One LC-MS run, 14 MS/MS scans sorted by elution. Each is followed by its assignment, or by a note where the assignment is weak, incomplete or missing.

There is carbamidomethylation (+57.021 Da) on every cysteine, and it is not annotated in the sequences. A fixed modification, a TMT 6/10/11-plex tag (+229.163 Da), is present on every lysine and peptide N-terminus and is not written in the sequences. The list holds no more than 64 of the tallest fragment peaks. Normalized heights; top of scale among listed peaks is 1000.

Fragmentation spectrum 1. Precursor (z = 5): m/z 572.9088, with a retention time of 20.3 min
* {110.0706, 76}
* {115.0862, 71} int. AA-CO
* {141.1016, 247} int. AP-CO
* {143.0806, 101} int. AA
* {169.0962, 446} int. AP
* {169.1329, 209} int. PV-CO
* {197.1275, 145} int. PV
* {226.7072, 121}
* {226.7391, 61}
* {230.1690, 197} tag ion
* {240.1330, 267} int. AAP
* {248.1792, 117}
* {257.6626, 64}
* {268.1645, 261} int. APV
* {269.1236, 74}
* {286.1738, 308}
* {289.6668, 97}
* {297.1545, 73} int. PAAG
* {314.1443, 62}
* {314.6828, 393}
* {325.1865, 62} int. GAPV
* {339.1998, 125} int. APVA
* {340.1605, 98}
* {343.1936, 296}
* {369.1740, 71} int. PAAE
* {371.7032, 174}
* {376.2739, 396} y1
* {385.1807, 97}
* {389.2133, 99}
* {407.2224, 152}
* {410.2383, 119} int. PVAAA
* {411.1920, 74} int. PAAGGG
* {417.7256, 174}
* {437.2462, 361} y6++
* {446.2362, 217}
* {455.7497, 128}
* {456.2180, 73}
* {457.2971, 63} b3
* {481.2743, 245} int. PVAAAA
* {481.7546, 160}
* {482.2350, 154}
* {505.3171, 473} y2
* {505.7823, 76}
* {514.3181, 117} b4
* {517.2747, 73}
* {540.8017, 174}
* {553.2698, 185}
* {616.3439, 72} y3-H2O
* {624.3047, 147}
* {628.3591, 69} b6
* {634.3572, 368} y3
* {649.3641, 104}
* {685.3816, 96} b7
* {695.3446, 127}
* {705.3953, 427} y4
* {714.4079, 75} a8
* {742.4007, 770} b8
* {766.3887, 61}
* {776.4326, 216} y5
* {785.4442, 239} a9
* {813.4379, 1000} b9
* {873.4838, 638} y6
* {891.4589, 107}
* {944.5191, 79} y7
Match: VGAGGGGGAPVAAAAPAAGGGAAAAPAAEEK
Estimated confidence: 90%

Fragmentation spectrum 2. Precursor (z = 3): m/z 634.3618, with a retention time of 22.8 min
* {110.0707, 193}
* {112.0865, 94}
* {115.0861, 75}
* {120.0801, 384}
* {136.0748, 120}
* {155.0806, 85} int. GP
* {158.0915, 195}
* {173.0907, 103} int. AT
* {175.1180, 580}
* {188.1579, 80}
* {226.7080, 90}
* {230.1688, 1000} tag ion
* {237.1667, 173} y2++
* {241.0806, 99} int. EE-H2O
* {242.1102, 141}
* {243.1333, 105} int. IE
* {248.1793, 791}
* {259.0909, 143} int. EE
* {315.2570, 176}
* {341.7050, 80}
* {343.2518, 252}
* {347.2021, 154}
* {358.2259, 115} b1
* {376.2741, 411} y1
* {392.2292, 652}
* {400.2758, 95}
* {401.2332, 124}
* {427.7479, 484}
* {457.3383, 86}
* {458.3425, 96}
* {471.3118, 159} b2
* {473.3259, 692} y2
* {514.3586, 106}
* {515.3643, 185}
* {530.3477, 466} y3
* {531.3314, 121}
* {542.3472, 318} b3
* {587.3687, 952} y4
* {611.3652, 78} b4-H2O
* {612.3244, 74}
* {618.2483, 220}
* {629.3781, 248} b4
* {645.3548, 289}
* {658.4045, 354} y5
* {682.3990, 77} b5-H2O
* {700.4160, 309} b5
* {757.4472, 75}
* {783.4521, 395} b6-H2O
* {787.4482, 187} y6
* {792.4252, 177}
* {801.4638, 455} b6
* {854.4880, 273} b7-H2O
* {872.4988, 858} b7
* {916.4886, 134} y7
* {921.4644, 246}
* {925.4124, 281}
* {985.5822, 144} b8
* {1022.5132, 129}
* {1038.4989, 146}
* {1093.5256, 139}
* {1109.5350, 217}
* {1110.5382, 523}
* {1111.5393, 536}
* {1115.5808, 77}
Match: QLASATAIEEAGGPK
Estimated confidence: 99%

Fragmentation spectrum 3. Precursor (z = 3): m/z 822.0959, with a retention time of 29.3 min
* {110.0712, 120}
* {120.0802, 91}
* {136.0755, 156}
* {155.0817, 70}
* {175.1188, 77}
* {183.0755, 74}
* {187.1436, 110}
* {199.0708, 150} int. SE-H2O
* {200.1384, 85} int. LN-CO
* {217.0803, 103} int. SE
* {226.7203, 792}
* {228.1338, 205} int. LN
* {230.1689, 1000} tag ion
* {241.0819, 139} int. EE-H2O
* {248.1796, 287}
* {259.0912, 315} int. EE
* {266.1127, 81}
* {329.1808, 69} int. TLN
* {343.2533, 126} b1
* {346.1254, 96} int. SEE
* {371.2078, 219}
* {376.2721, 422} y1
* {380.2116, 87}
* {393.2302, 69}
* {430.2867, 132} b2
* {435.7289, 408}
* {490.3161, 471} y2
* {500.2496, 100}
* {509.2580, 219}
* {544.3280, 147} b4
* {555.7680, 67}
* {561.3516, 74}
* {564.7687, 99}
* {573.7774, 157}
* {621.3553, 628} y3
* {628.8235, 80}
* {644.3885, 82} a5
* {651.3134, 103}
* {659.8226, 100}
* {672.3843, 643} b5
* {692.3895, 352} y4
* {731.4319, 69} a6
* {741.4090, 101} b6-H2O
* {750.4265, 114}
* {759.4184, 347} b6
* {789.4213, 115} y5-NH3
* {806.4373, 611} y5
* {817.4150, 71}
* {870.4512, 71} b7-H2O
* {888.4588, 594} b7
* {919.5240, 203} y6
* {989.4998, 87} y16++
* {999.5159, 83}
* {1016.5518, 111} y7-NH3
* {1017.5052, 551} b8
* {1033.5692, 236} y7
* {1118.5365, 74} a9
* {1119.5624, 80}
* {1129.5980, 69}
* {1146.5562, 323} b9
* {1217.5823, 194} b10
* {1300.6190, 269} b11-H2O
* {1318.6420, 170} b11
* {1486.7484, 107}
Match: LSGGQSEEEATLNLNAMNK
Estimated confidence: 99%

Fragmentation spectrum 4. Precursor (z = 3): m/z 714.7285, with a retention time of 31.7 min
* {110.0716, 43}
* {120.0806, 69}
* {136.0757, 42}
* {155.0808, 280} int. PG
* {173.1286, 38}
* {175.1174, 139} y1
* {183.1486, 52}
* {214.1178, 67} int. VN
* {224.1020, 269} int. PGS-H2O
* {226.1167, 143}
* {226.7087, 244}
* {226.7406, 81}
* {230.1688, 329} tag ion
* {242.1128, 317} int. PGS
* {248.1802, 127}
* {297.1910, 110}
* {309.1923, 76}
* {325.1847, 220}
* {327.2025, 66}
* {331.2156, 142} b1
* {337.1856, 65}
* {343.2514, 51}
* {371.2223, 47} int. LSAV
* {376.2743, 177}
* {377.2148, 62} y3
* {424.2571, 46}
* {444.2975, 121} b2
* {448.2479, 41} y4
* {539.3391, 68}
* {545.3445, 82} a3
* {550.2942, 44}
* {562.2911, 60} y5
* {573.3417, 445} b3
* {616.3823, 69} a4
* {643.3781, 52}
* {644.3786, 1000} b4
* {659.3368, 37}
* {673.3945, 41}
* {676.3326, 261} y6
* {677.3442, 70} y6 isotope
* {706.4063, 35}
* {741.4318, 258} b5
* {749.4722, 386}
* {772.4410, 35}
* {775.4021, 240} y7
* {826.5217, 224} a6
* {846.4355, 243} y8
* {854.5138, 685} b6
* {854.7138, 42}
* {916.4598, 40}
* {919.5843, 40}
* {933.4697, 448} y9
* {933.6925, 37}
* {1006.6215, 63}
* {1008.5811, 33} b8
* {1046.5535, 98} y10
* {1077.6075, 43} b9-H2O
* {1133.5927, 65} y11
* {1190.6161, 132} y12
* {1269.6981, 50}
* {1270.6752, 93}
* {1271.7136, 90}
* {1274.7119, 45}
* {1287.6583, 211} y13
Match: TLEAPLPGSLSAVNNATTR as its M+1 isotope
Estimated confidence: 99%

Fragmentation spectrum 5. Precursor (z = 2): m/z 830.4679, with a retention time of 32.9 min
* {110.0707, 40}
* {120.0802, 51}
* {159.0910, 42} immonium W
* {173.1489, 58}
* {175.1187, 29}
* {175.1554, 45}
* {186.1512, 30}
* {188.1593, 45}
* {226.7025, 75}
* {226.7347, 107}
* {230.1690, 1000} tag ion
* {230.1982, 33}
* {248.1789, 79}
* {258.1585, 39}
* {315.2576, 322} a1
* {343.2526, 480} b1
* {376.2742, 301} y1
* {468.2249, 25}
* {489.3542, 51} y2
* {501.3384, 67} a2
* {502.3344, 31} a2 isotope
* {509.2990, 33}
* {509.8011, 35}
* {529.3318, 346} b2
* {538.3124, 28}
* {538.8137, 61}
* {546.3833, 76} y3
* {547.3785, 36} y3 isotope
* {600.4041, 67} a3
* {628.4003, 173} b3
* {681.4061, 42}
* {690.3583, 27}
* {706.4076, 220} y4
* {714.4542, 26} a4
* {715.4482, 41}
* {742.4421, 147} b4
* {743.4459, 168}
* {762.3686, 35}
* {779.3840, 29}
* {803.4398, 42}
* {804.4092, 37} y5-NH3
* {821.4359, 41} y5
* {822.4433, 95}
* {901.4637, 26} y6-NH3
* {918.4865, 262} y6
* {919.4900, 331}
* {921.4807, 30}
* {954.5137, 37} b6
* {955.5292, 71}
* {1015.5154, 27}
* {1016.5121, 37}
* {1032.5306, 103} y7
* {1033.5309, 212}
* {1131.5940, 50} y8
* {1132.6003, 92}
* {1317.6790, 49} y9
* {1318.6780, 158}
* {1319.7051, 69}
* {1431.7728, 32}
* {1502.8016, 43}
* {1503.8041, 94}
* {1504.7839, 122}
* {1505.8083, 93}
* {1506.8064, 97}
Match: LWVNPDCGLK
Estimated confidence: 99%

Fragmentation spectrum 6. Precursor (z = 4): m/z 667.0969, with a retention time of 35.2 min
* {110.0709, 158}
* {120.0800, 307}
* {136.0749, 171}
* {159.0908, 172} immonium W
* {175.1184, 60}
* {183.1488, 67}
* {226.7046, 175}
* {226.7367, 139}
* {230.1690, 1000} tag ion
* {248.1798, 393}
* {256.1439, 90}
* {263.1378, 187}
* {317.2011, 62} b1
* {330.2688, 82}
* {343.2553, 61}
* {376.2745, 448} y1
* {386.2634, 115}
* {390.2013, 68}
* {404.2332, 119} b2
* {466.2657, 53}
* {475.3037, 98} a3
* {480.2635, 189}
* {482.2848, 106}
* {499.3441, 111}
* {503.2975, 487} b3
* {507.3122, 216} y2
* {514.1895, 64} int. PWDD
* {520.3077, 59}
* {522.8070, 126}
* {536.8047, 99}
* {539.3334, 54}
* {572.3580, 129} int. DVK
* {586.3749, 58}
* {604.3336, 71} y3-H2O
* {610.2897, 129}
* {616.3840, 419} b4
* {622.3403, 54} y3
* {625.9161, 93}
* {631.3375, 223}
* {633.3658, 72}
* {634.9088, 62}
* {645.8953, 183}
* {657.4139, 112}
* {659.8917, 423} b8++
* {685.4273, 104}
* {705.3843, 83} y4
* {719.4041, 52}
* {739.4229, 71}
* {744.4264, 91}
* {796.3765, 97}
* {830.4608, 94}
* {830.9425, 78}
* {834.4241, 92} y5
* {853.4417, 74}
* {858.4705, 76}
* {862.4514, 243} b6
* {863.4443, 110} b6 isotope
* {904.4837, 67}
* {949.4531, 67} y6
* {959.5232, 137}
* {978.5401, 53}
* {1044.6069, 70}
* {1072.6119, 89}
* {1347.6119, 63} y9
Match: SSVLMDVKPWDDET[Dehydrated]DMK
Estimated confidence: 65%
Lower-ranked matches: SSVLMDVKPWDDETD[Dehydrated]MK, probability 10%; SSVLMDVKPWDDE[Dehydrated]TDMK, probability 5%
The peaks do not settle the modification site.

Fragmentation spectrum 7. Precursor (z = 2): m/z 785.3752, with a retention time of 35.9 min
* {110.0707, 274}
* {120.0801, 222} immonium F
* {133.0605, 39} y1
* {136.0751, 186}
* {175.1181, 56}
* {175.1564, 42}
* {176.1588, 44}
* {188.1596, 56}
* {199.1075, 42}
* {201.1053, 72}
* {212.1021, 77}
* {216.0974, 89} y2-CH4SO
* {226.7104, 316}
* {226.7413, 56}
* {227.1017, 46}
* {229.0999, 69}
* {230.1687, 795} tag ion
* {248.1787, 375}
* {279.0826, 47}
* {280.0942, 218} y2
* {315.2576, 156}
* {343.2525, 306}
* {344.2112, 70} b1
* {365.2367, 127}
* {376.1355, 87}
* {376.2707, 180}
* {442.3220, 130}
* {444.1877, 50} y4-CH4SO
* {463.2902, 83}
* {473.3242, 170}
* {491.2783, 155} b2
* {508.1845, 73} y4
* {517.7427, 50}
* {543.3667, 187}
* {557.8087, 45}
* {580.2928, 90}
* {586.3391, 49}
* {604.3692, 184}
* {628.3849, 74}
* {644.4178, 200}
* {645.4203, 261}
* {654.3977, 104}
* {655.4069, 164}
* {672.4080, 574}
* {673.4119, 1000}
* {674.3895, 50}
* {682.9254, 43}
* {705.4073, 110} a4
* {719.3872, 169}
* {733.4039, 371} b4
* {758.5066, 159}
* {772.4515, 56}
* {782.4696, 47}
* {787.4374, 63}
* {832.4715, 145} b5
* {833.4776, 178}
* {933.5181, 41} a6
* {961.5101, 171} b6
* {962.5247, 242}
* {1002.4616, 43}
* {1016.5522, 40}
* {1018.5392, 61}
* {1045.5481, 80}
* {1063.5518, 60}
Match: NFLEVETPMM[Oxidation]N
Estimated confidence: 95%

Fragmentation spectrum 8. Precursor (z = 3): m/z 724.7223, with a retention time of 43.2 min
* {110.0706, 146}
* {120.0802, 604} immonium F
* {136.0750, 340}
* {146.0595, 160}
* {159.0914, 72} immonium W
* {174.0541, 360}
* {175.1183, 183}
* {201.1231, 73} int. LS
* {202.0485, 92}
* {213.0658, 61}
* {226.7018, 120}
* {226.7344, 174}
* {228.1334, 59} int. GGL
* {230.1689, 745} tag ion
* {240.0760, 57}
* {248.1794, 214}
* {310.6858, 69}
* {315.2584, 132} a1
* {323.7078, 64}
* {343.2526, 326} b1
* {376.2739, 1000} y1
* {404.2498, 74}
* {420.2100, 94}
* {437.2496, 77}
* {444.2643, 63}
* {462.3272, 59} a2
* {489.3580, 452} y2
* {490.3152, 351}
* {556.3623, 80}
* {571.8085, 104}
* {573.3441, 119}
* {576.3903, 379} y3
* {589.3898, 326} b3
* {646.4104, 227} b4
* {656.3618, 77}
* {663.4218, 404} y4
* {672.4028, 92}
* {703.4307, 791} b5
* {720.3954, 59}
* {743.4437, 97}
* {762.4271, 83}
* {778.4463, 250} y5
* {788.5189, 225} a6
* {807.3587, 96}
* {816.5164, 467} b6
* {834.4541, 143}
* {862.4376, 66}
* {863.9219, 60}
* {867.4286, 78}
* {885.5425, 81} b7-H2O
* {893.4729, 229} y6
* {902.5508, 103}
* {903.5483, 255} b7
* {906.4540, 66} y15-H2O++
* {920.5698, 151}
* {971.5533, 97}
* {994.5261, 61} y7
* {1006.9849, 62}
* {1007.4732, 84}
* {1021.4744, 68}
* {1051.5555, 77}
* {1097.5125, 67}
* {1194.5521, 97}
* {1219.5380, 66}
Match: LFVGGLSW[Dioxidation]GTDDSSLK
Estimated confidence: 90%

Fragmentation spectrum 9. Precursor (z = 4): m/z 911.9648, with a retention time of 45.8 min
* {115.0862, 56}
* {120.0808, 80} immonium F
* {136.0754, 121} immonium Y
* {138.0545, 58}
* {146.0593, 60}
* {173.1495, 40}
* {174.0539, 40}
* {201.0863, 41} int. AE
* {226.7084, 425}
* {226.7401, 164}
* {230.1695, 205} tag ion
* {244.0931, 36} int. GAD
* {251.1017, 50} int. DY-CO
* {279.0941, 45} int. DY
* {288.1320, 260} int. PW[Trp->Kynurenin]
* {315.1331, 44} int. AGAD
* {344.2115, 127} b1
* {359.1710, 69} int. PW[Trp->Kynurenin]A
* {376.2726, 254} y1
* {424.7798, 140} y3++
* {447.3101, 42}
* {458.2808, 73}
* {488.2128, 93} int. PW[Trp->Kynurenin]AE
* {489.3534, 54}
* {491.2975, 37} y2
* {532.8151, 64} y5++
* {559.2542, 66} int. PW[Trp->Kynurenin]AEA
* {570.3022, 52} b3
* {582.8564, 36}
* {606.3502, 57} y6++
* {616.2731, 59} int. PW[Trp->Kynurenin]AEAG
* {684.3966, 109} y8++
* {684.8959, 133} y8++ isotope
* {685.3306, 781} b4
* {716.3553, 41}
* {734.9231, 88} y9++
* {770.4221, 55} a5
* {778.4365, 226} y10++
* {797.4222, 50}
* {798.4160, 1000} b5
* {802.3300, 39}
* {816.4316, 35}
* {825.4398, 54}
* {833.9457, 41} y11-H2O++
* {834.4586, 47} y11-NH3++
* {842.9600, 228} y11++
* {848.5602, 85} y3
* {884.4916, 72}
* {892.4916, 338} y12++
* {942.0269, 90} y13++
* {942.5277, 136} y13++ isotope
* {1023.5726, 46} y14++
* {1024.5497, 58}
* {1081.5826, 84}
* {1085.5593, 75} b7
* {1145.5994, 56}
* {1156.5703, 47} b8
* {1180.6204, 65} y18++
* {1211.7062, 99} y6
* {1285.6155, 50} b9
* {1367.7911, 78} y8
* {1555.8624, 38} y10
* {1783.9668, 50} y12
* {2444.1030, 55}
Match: NPEDIPW[Trp->Kynurenin]AEAGADYVVESTGVFTDKDK
Estimated confidence: 85%

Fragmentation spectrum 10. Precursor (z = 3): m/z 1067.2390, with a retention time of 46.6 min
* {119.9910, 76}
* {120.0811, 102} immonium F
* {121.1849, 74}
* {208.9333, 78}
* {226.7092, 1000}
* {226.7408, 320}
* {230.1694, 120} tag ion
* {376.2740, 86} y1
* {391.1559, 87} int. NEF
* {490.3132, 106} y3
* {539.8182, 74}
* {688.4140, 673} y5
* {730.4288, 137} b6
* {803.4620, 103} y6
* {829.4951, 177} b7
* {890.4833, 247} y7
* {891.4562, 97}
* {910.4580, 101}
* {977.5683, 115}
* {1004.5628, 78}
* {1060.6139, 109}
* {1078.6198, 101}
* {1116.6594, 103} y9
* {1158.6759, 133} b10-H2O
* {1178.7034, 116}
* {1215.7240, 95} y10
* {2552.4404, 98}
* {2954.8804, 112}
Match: ALAGTSVFTVSNTNNEFVLISDPTGGK as its M+2 isotope
Estimated confidence: 85%

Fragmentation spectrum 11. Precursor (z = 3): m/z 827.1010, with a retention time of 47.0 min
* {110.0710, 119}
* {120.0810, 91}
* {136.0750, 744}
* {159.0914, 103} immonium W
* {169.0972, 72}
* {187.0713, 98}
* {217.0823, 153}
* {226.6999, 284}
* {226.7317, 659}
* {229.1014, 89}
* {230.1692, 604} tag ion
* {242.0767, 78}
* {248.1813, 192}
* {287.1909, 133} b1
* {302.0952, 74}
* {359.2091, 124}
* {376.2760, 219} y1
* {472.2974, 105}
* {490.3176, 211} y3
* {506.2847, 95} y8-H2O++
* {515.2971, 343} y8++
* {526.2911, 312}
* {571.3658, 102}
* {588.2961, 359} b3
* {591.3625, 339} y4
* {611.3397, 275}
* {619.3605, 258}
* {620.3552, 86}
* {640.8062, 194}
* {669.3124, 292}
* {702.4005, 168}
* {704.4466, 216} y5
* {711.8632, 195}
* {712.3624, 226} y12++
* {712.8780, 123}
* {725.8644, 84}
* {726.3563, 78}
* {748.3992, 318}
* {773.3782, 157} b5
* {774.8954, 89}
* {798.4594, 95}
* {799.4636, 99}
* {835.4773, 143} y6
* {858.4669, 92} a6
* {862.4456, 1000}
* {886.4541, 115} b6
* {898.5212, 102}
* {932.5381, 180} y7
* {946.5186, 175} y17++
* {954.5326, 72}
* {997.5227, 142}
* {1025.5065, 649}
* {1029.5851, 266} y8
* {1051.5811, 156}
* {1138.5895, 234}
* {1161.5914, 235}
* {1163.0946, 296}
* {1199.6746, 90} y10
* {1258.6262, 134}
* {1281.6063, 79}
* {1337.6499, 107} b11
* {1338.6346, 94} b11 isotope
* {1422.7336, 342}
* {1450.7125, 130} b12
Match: GWDQGILGSDGIPPMLTGGK, carrying a sodium ion in place of a proton (+21.982 Da) at an undetermined site
Estimated confidence: 90%

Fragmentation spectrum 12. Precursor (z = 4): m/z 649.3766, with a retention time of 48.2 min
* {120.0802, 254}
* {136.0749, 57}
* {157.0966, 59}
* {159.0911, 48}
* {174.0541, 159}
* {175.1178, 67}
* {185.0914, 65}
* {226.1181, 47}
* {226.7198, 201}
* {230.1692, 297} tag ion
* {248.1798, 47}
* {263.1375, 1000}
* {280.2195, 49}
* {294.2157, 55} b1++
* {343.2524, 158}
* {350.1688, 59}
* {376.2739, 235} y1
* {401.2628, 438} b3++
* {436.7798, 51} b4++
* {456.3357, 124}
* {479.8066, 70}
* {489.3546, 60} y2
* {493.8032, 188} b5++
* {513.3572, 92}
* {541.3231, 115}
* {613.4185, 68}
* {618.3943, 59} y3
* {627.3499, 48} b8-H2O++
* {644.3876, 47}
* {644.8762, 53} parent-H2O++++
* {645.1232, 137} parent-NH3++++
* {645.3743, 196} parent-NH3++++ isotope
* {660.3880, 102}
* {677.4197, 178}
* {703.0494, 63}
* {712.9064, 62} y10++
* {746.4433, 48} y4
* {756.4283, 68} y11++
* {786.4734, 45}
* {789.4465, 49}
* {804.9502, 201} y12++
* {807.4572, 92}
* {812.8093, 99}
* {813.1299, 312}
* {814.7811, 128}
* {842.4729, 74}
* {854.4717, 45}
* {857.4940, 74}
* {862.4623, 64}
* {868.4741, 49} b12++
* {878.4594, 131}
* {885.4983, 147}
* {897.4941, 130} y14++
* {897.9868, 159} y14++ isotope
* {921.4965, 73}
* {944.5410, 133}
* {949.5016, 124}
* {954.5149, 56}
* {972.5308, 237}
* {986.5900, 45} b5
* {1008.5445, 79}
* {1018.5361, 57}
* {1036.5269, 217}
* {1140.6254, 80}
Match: KVDANPSTLESILQELK and a sodium ion in place of a proton (+21.982 Da), position not fixed by the fragments
Estimated confidence: 90%

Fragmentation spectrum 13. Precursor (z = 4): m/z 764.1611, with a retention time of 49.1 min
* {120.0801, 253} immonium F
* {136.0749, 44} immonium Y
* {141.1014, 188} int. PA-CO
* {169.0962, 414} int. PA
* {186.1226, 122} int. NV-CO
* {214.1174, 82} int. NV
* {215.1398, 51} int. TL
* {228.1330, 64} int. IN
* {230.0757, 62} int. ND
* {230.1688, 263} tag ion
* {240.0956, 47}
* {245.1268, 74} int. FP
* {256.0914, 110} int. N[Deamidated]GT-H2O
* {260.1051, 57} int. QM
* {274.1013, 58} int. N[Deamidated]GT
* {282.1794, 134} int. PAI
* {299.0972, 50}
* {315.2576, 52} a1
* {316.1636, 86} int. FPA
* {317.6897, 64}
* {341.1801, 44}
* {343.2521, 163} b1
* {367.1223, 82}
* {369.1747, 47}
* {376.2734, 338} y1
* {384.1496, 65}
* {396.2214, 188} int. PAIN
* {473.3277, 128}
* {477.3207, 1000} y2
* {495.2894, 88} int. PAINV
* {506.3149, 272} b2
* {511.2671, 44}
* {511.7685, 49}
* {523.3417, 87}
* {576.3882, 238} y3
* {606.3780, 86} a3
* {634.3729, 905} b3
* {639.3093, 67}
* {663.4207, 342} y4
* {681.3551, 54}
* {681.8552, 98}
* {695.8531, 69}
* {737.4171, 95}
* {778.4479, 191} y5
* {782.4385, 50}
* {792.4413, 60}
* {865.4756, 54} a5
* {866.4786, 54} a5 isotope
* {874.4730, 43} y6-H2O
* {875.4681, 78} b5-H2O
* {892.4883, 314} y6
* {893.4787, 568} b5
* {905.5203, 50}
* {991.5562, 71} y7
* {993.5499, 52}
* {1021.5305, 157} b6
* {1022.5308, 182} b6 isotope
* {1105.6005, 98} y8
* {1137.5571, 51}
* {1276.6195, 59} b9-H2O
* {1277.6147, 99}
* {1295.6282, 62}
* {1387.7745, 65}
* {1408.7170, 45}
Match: LYQMQQN[Deamidated]GTLLFPAINVNDSVTK
Estimated confidence: 95%

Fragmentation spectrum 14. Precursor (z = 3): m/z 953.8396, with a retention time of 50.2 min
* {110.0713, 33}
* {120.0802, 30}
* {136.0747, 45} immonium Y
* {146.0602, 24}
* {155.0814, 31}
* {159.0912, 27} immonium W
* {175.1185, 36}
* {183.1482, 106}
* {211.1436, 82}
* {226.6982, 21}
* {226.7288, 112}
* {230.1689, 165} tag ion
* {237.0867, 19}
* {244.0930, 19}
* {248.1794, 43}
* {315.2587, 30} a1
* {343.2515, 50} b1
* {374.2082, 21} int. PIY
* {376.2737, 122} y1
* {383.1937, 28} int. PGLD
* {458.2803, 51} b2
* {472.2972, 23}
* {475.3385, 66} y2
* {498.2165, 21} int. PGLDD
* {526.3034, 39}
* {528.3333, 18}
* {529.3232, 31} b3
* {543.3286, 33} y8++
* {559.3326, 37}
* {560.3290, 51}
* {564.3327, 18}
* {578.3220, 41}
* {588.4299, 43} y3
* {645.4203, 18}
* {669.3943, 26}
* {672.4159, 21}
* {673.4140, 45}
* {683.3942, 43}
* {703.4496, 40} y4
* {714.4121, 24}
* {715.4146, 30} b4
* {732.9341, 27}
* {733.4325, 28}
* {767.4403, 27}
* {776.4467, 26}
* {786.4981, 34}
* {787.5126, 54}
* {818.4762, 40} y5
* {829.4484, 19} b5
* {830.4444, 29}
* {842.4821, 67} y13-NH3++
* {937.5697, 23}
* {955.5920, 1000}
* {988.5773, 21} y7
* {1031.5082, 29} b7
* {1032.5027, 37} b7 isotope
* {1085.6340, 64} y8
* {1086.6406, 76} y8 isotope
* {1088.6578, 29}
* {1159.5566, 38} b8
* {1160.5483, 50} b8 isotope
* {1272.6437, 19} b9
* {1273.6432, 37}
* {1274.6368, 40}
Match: IN[Deamidated]AWNSDQLPIYEPGLDDIVK
Estimated confidence: 75%
Lower-ranked matches: INAWN[Deamidated]SDQLPIYEPGLDDIVK, probability 20%
The peaks do not settle the modification site.

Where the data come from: This one is from Arabidopsis thaliana. Sample details: material: whole seedlings. Proteolytic enzyme: trypsin. MS/MS on Q Exactive, fragmentation by HCD.